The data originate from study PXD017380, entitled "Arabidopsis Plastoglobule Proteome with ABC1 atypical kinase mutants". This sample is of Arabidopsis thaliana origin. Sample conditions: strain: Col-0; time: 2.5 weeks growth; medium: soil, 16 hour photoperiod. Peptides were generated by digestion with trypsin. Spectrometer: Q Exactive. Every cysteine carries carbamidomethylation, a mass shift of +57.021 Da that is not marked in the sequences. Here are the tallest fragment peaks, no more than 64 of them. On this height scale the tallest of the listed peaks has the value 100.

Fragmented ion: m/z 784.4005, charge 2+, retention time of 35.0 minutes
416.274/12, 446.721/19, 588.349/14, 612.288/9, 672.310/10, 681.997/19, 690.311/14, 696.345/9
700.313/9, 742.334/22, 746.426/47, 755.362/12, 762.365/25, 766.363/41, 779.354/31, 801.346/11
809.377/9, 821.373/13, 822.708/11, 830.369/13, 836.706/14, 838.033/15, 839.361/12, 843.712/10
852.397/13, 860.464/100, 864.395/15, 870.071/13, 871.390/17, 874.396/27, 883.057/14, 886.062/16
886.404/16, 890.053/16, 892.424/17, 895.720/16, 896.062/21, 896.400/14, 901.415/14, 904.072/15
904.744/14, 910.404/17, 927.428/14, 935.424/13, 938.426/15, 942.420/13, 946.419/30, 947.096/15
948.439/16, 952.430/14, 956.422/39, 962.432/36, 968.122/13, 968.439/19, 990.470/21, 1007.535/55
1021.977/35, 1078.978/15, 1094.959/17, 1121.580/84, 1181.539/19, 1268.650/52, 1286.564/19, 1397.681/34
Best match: AVEFNFNGTTAQLR (0.99)
Precursor mass error: +4.7 ppm; Intensity explained: 28%; From protein: Aconitate hydratase 1 (ACO1, Q42560); Location: 416-429; Organism: Arabidopsis thaliana; Measured neutral mass: 1566.786 Da; Order not fixed by the main ion series: A1-V2, G8-T9, T10-R14
What each peak is: y8 (860.464) | y10 (1121.580) | y9 (1007.535) | y11 (1268.650) | y7 (746.426) | y12 (1397.681) | y5 (588.349)